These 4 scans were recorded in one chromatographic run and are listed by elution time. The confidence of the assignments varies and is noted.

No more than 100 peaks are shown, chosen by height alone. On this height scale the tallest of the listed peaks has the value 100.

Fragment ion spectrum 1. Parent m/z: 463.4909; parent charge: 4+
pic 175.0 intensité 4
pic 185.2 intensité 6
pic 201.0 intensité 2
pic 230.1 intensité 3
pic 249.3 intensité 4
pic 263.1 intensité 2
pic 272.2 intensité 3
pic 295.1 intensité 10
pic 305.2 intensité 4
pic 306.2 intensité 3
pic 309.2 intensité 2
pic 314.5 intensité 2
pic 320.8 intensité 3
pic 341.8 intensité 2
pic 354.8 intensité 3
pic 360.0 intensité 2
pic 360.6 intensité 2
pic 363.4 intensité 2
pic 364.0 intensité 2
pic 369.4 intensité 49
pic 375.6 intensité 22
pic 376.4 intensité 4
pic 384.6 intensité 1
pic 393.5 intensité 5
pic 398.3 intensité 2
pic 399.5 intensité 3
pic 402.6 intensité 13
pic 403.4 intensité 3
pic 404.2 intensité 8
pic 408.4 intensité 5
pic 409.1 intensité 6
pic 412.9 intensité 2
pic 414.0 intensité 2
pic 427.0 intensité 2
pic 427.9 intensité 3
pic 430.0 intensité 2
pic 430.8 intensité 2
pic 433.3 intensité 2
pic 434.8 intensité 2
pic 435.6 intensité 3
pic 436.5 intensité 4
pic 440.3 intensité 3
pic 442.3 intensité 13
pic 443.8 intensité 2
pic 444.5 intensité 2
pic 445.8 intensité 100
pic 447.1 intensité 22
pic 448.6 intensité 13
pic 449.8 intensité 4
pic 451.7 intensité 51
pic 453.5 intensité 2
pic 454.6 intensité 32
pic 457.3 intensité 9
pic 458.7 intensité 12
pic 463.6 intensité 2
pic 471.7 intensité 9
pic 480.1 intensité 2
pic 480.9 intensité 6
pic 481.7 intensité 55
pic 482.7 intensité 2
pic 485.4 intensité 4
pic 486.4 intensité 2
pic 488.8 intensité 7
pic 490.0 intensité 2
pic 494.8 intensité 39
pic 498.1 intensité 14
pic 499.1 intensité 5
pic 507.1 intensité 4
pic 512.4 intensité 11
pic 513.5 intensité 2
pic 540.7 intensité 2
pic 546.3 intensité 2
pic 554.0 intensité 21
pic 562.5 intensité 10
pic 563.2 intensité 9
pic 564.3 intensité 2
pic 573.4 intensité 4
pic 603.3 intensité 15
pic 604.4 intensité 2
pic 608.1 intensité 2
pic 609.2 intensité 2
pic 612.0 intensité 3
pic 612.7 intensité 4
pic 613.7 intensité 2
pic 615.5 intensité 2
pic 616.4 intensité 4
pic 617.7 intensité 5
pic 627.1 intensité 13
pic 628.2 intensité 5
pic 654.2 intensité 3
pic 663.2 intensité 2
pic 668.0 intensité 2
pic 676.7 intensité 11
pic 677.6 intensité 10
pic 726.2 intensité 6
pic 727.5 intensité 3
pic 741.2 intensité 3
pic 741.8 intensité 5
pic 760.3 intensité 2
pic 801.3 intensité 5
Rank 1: [+229.1629]-ASHDFHVTVEEPPR as its M+1 isotope (confidence 99%)
Modified residues: a TMT 6/10/11-plex tag on the N-terminus | Monoisotopic mass: 1848.9322 Da | Explained intensity: 38% | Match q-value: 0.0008 | Observed mass: 1849.934 Da (M+1 peak)
Fragment matches: 451.7: b(10) 3+; 369.4: y(3) or b(8)-H2O 3+; 494.8: b(11) 3+; 375.6: b(8) 3+; 554.0: b(8)-H2O 2+; 603.3: b(9)-H2O 2+; 498.1: y(4); 627.1: y(5); 458.7: p-H2O 4+; 676.7: b(10) 2+; 512.4: b(7) 2+; 562.5: b(8) 2+; 404.2: y(10) 3+; 726.2: y(6); 628.2: y(5) iso1; 499.1: y(4) iso1; 175.0: y(1); 272.2: y(2)

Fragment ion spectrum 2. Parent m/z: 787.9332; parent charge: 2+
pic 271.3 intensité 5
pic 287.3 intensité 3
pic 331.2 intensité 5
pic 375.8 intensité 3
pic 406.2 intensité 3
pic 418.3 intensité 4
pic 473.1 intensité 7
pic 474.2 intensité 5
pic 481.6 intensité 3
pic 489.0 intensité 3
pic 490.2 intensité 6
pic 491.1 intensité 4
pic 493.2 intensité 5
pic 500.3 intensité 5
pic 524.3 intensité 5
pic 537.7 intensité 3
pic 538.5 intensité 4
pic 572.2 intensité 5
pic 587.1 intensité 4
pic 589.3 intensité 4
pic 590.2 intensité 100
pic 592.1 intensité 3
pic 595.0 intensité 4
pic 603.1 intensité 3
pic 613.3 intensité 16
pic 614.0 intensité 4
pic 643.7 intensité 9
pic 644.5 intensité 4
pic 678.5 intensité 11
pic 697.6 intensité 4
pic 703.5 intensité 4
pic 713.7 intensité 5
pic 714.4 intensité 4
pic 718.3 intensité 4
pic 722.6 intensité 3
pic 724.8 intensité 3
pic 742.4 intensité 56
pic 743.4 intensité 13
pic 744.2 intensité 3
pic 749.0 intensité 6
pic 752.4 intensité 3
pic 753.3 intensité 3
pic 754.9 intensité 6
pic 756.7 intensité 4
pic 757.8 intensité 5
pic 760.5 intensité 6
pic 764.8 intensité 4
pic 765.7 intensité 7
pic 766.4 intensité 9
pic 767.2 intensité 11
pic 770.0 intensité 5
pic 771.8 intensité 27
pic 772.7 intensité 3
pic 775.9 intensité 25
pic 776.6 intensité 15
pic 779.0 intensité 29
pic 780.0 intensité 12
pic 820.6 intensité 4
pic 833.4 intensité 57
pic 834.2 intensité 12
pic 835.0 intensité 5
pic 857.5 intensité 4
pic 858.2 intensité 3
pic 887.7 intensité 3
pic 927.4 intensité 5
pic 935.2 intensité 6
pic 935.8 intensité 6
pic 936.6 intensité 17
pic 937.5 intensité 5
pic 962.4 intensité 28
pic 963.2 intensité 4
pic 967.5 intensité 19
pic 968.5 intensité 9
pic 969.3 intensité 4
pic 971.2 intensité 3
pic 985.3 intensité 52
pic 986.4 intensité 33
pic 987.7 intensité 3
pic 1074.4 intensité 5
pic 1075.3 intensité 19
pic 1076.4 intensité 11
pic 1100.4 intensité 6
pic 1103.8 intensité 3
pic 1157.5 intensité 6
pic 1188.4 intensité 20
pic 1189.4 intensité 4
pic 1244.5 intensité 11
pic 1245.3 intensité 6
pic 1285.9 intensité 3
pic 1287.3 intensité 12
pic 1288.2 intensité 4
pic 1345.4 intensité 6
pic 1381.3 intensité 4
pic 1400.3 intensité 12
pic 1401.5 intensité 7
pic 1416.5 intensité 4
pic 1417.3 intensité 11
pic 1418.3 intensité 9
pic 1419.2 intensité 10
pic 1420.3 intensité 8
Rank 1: [+229.1629]-TSGN[+0.9840]QDEILVIR (confidence 98%)
Modified residues: a TMT 6/10/11-plex tag on the N-terminus and deamidation on N4 | Monoisotopic mass: 1573.8514 Da | Mass error: +0.3 ppm | Explained intensity: 55% | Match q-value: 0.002 | Observed mass: 1573.852 Da
Fragment matches: 590.2: b(4); 833.4: b(6); 742.4: y(6); 985.3: y(8); 986.4: y(8) iso1; 779.0: p-H2O 2+; 962.4: b(7); 1188.4: b(9); 1075.3: b(8); 967.5: y(8)-H2O; 613.3: y(5); 743.4: y(6) iso1; 1287.3: b(10); 834.2: b(6) iso1; 1244.5: y(11); 1076.4: b(8) iso1; 968.5: y(8)-H2O iso1; 1100.4: y(9); 1157.5: y(10); 1245.3: y(11) iso1; 572.2: b(4)-H2O; 500.3: y(4); 331.2: b(1); 963.2: b(7) iso1; 718.3: b(5); 1189.4: b(9) iso1; 1288.2: b(10) iso1

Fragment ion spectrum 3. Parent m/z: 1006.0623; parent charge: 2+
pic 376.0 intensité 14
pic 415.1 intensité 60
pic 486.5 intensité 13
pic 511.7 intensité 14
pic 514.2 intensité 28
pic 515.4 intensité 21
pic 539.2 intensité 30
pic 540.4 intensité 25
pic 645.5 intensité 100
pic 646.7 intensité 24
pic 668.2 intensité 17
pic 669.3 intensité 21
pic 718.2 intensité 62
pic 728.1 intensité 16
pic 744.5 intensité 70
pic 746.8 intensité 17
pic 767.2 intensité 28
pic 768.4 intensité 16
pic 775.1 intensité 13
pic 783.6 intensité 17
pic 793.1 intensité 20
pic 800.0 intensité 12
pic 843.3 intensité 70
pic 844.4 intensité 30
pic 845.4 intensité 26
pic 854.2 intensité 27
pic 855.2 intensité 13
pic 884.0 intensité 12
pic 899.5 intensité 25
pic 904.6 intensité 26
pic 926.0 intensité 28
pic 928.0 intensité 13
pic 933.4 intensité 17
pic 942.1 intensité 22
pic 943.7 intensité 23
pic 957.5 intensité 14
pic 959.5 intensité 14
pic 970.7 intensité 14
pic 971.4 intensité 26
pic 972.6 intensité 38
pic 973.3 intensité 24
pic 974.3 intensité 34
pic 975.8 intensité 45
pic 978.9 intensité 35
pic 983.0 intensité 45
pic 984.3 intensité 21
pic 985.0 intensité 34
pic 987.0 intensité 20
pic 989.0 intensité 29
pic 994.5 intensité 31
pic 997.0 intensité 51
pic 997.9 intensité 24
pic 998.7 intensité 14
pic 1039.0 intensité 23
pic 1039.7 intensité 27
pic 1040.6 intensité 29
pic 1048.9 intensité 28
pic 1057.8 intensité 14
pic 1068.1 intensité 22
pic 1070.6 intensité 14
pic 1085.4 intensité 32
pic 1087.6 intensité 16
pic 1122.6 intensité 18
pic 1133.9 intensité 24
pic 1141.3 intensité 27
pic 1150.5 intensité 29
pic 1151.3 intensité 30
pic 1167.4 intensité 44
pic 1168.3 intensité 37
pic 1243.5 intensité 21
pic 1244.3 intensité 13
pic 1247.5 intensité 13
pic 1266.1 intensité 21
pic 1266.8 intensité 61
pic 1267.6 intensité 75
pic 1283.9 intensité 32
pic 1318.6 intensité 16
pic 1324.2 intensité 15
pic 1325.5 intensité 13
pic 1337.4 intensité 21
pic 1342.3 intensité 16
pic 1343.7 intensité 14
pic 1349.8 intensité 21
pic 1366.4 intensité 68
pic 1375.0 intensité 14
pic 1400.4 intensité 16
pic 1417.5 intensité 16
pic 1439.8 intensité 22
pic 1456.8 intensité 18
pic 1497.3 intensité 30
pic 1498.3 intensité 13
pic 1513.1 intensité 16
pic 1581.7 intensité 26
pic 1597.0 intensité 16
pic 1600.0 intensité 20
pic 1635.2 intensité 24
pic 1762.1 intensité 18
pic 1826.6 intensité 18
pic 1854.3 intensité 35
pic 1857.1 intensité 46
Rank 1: [+229.1629]-GQVMVVQNASVEYK[+229.1629] as its M+1 isotope (confidence 99%)
Modified residues: a TMT 6/10/11-plex tag on the N-terminus and a TMT 6/10/11-plex tag on K14 | Monoisotopic mass: 2009.1021 Da | Explained intensity: 31% | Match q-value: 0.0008 | Observed mass: 2010.110 Da (M+1 peak)
Fragment matches: 645.5: b(4); 843.3: b(6); 744.5: b(5); 1266.8: y(9); 415.1: b(2); 1167.4: y(8); 1168.3: y(8) iso1; 1085.4: b(8); 539.2: y(2); 844.4: b(6) iso1; 1150.5: y(8)-NH3; 514.2: b(3); 767.2: y(4); 1039.7: y(7); 854.2: y(5); 971.4: b(7); 646.7: b(4) iso1; 1243.5: b(10); 668.2: y(3); 376.0: y(1); 855.2: y(5) iso1; 1325.5: b(11)-NH3; 1244.3: b(10) iso1

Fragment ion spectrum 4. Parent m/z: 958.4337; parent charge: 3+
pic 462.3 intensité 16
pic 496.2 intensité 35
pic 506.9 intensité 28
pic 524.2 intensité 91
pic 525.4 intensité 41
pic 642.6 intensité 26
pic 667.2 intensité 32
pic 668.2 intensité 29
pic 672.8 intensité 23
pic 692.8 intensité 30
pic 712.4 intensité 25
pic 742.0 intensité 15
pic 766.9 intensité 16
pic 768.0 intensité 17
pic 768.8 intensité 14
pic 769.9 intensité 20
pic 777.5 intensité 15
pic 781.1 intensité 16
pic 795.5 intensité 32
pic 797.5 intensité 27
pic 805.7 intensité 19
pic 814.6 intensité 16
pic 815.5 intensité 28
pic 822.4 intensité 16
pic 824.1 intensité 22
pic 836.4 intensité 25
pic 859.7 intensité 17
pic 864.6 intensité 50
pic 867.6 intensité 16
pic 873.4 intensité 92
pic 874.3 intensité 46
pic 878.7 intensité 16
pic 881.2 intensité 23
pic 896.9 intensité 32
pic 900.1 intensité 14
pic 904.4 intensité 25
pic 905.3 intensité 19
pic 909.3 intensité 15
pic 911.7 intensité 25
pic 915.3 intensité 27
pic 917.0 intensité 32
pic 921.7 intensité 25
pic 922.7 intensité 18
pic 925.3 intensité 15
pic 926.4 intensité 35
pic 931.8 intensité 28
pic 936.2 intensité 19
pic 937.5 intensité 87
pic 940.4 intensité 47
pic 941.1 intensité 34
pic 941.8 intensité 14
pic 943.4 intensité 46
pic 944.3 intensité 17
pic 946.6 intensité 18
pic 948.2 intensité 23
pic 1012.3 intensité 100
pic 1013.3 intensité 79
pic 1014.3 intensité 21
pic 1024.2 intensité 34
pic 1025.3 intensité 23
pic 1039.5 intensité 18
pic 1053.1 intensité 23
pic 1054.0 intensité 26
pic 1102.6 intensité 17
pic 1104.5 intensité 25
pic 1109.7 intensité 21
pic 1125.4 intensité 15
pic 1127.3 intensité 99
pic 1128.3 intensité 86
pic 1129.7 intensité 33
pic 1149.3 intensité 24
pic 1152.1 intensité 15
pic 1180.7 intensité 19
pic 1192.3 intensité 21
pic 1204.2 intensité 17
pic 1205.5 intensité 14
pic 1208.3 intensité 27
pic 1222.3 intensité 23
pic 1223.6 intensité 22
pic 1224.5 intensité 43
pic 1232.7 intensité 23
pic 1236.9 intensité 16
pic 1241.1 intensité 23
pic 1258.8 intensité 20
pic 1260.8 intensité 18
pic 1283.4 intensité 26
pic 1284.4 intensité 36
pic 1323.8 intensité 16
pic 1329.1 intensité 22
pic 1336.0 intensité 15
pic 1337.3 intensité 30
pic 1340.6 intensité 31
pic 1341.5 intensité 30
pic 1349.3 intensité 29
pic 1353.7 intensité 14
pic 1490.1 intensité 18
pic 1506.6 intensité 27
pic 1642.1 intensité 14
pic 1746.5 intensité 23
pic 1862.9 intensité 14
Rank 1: [+229.1629]-YMPGSAGMDTTM[+15.9949]TGVDPFTGNSAYR as its M+1 isotope (confidence 65%); alternatively [+229.1629]-YMP[+15.9949]GSAGMDTTMTGVDPFTGNSAYR as its M+1 isotope (confidence 15%); alternatively [+229.1629]-YMPGSAGM[+15.9949]DTTMTGVDPFTGNSAYR as its M+1 isotope (confidence 15%)
The site of the modification is ambiguous.
Observed mass: 2872.279 Da (M+1 peak)
Fragment matches (top candidate): 1012.3: y(9); 1127.3: y(10); 873.4: b(15) 2+; 524.2: b(2); 1128.3: y(10) iso1; 1013.3: y(9) iso1; 525.4: b(2) iso1; 496.2: y(4) or a(2); 1024.2: b(8); 667.2: y(6); 795.5: b(13) 2+; 1340.6: b(24)-H2O 2+; 692.8: y(13) 2+; 1208.3: y(11)-H2O; 915.3: y(8); 642.6: y(12) 2+; 1283.4: y(12); 836.4: b(6); 1025.3: b(8) iso1; 1053.1: b(18) 2+; 1232.7: b(22) 2+; 824.1: b(14) 2+; 1223.6: b(22)-H2O 2+; 867.6: y(16) 2+; 925.3: y(17) 2+

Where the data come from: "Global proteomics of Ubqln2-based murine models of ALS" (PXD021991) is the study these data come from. The study's record names Homo sapiens and Mus musculus. Experimental condition: material: hippocampus; tmt channels: Ubqln2 knockout and wild type littermates mixed; method: TMT10-plex SPS-MS3, Orbitrap Fusion; fraction: 8. Enzyme: trypsin. The data were collected using CID fragmentation. MS2 resolution: low (0.5 m/z tolerance).